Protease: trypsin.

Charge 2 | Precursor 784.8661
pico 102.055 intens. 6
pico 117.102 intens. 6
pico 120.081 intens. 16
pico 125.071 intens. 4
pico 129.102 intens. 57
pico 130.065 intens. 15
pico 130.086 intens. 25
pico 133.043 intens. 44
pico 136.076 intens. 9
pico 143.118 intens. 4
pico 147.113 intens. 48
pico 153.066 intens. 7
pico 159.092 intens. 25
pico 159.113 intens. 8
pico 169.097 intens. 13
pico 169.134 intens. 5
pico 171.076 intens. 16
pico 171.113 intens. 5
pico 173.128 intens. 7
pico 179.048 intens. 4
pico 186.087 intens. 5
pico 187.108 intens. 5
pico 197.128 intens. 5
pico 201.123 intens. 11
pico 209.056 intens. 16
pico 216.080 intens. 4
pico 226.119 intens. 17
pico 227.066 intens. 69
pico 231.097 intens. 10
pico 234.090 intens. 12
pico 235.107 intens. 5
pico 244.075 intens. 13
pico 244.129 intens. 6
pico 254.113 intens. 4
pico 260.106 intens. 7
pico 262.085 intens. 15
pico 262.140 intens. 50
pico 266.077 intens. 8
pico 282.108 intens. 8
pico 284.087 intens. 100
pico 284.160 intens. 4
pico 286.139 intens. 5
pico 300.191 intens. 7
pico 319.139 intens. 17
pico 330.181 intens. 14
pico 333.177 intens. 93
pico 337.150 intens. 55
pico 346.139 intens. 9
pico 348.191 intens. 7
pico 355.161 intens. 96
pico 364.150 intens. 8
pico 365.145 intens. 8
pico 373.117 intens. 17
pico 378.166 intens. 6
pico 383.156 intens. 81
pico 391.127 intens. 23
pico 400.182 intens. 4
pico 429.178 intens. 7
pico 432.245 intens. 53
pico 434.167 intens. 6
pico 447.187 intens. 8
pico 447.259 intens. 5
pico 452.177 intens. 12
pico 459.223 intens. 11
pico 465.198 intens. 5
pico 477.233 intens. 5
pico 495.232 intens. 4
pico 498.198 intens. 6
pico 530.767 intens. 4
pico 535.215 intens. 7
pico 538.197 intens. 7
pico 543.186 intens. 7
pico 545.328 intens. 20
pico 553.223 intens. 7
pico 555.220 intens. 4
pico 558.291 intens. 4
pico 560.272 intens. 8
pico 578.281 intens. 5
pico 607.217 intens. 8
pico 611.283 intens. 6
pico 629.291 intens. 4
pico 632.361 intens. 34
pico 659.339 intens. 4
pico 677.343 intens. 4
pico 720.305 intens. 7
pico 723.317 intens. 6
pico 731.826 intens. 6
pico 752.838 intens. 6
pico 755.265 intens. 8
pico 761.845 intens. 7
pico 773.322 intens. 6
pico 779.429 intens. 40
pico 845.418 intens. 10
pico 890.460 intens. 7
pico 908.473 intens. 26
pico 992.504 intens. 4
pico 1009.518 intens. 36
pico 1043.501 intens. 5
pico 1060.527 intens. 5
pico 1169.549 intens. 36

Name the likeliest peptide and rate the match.
ENGVC[+57.0215]TEFSLVADK, probability 0.98

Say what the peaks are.
102.055,a1
120.081,imm F
129.102,y1-H2O
130.086,y1-NH3
133.043,imm C(cam)
143.118,internal-VA-CO
147.113,y1
171.113,internal-VA
173.128,internal-SL-CO
201.123,internal-SL
227.066,b2-NH3
231.097,internal-TE
234.090,internal-C[+57.0215]T-CO
235.107,internal-FS
244.075,internal-C[+57.0215]T-H2O
244.129,y2-H2O
260.106,internal-VC[+57.0215]
262.085,internal-C[+57.0215]T
262.140,y2
284.087,b3-NH3
286.139,internal-VAD
300.191,internal-SLV
330.181,internal-FSL-H2O
333.177,y3
346.139,internal-EFS-H2O
348.191,internal-FSL
364.150,internal-EFS
373.117,internal-C[+57.0215]TE-H2O
378.166,internal-TEF
383.156,b4-NH3
391.127,internal-C[+57.0215]TE
400.182,b4
432.245,y4
447.259,internal-FSLV
465.198,internal-TEFS
477.233,internal-EFSL
538.197,internal-C[+57.0215]TEF
543.186,b5-NH3
545.328,y5
632.361,y6
779.429,y7
890.460,y8-H2O
908.473,y8
1009.518,y9
1169.549,y10

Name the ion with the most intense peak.
At m/z 284.087 the ion is b3-NH3, which denotes the first 3 residues (ENG), charge 1+ after loss of ammonia.

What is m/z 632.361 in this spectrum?
m/z 632.361 is labelled y6, which refers to the last 6 residues (SLVADK), charge 1+.

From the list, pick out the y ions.
y1, y2, y3, y4, y5, y6, y7, y8, y9 and y10.

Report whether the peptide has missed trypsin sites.
None were missed.